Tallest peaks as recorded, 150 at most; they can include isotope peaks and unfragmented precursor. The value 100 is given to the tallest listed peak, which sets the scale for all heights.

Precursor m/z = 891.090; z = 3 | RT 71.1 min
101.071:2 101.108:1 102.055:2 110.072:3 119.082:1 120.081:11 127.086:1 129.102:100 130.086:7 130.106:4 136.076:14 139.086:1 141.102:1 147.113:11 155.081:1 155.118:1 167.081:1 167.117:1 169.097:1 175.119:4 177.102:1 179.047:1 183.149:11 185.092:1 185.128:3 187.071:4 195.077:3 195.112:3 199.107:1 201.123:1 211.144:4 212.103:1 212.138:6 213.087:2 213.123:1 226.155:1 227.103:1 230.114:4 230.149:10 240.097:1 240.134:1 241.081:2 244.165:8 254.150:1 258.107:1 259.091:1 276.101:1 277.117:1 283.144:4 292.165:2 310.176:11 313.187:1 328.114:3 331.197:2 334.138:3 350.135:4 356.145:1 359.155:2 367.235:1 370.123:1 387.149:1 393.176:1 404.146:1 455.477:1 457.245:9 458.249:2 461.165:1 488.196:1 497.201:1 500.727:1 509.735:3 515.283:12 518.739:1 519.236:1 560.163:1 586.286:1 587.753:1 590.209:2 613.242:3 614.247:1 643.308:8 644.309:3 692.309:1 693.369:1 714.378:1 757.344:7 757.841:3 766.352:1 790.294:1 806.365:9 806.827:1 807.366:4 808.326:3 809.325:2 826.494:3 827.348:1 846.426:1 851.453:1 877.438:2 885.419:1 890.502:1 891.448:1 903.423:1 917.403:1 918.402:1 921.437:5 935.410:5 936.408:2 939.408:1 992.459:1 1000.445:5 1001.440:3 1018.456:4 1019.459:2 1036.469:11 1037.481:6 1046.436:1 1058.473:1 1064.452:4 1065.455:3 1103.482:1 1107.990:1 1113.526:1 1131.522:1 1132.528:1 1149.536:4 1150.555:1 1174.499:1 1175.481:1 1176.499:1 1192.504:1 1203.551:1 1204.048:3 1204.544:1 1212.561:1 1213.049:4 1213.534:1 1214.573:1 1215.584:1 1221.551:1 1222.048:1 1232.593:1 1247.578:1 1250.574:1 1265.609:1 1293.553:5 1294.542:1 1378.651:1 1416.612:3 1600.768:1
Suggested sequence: [+42.0106]-KPIWTRNPDDITQEEYGEFYK
How sure: highly likely, 85%
Bonds covered: 11 of 20
Protein's organism: Homo sapiens
Peak labels: Q immonium = 101.071; K immonium = 101.108; E immonium = 102.055; F immonium = 120.081; y1-H2O+ = 129.102; y1-NH3+ = 130.086; y1-H2O+ isotope = 130.106; Y immonium = 136.076; y1+ = 147.113; y2-H2O+ = 292.165; y2+ = 310.176; internal-PDD = 328.114; internal-GEF = 334.138; internal-EYG = 350.135; internal-TQE = 359.155; internal-QEE = 387.149; y3+ = 457.245; y3+ isotope = 458.249; internal-TQEE = 488.196; internal-YGEF = 497.201; y4+ = 586.286; y9-H2O++ = 587.753; y5+ = 643.308; y5+ isotope = 644.309; y6+ = 806.365; y6+ isotope = 807.366; precursor-NH3+++ = 885.419; y7-H2O+ = 917.403; y7-H2O+ isotope = 918.402; y7+ = 935.410; y7+ isotope = 936.408; y8-H2O+ = 1046.436; y8+ = 1064.452; y8+ isotope = 1065.455; y9-H2O+ = 1174.499; y9-NH3+ = 1175.481; y9+ = 1192.504; b10+ = 1265.609; y10+ = 1293.553

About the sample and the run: Organism: Homo sapiens. Sample conditions: strain: HUVEC (primary human umbilical vein endothelial cells); material: endothelial cells; treatment: interleukin 1-beta; extract: cytoplasmic fraction; method: Q Exactive, data-dependent acquisition, label-free. Precursor fragmentation: HCD.